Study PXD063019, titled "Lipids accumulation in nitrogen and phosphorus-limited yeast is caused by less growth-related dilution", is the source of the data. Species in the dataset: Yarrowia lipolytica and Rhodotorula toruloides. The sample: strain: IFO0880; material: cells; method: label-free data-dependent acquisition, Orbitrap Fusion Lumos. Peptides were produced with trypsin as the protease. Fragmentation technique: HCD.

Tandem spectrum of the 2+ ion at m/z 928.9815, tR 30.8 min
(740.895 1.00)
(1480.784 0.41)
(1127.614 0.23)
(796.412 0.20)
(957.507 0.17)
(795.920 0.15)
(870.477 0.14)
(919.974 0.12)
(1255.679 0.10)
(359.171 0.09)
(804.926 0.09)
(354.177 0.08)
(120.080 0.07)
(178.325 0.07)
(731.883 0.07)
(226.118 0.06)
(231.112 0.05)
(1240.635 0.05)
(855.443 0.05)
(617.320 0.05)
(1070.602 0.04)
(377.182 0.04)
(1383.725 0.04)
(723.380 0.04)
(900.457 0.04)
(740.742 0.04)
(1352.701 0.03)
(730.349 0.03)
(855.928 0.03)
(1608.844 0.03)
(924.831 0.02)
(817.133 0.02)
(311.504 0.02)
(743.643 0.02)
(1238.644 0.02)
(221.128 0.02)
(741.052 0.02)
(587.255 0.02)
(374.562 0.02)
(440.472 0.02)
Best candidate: FTQPQQGLSPRPTGGSAK
Assignment confidence: 99%
Alternatives: none
Mods: none
Monoisotopic mass: 1855.9541 Da
Mass error: -3.0 ppm
Explained intensity: 91%
Bonds covered: 11 of 17
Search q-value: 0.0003
Protein: BY PROTMAP: gi|472583799|gb|EMS21423.1| epidermal growth factor receptor substrate 15 [Rhodosporidium toruloides NP11] gi|647402217|emb|CDR48498.1| RHTO0S18e01376g1_1 [Rhodosporidium toruloides] (FGENESH: predicted gene_4.77, A0A0K3CD12)
Taxon: Rhodotorula toruloides
Stretches of unproven order: P10-R11, P12-A17
Ion assignments: {"Imm-F": 120.08, "a2": 221.13, "int. QP": 226.12, "b2-H2O": 231.11, "int. QPQ": 354.18, "b3-H2O": 359.17, "b3": 377.18, "y7": 617.32, "b6": 730.35, "y15-H2O++": 731.88, "y15++": 740.90, "y16-H2O++": 795.92, "y16-NH3++": 796.41, "y16++": 804.93, "y17++": 855.44, "b17++": 855.93, "y9": 870.48, "b8": 900.46, "prec-H2O++": 919.97, "y10": 957.51, "y11": 1070.60, "y12": 1127.61, "y13-NH3": 1238.64, "b11": 1240.64, "y13": 1255.68, "y14": 1383.73, "y15": 1480.78, "y16": 1608.84}